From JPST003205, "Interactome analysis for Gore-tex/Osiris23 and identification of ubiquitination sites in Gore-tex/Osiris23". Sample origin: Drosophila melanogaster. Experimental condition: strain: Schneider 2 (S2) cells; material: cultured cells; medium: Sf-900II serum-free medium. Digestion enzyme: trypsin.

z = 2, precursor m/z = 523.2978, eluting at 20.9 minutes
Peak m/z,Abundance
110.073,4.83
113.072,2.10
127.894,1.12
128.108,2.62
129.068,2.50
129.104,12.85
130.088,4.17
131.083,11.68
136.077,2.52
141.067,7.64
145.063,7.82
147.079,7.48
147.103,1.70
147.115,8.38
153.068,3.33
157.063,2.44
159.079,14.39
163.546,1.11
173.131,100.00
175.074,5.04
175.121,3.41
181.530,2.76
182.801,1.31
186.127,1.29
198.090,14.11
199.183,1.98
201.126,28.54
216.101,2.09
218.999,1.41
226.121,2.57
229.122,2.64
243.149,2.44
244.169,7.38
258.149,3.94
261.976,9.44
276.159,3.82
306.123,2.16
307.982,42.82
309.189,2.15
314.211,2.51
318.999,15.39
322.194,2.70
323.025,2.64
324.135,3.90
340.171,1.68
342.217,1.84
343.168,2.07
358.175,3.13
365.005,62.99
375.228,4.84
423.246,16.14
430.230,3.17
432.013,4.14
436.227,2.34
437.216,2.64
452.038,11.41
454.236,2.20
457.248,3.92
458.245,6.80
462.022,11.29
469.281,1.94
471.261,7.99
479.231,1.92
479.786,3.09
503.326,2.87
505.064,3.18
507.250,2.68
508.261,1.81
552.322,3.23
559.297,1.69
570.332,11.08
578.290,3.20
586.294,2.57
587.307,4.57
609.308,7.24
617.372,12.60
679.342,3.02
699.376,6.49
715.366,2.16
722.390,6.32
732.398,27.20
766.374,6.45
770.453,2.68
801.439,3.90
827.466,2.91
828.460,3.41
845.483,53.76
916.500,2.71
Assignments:
* 173.13 = a2
* 845.48 = y7
* 201.13 = b2
* 732.40 = y6
* 423.25 = y7^2+
* 129.10 = y1-H2O
* 617.37 = y5
* 147.12 = y1
* 471.26 = int. LDNK
* 375.23 = y3
* 130.09 = y1-NH3
* 258.15 = y2-H2O
* 457.25 = int. DNKV
* 276.16 = y2
* 828.46 = y7-NH3
* 358.18 = int. DNK
* 479.79 = y8^2+
* 827.47 = y7-H2O
* 503.33 = y4
* 770.45 = b7
* 229.12 = int. LD
* 314.21 = b3
* 243.15 = int. NK
* 715.37 = y6-NH3
* 309.19 = y5^2+
* 343.17 = int. LDN
* 342.22 = int. NKV
Candidate: SILDNKVEK [0.99]
Modifications: none; Monoisotopic mass: 1044.5815 Da; Precursor error: -0.5 ppm; Organism: Drosophila melanogaster; Observed mass: 1044.581 Da